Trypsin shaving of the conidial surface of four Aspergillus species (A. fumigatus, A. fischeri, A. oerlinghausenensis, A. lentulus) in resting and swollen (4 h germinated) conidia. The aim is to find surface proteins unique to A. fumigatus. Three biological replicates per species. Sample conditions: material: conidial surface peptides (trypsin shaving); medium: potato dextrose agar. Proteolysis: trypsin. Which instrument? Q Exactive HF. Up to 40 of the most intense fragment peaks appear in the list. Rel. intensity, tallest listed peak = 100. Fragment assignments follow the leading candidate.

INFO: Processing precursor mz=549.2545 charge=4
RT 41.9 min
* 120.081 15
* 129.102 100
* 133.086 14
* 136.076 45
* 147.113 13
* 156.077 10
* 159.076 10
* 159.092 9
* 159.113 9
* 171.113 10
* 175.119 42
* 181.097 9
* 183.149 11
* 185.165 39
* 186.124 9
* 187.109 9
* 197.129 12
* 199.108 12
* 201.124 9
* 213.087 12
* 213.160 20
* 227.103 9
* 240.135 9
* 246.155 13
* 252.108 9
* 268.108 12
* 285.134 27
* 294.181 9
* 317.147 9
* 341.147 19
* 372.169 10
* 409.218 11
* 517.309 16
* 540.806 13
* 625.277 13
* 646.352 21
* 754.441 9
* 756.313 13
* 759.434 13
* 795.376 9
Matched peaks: 120.081 [imm(F)] | 136.076 [imm(Y)] | 175.119 [y1] | 246.155 [y2] | 285.134 [b2] | 341.147 [internal-PEN] | 409.218 [y3] | 625.277 [b5] | 756.313 [b6] | 795.376 [y7]
Candidate sequences:
#1 FHPENMITGKEDASNNYAR - 90%
PTMs: none
Precursor error: -0.9 ppm
Bond coverage: 7 of 18
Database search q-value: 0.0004
Termini: one end was not made by the enzyme
Stretches of unproven order: F1-H2, P3-N5, I7-D12, A13-N16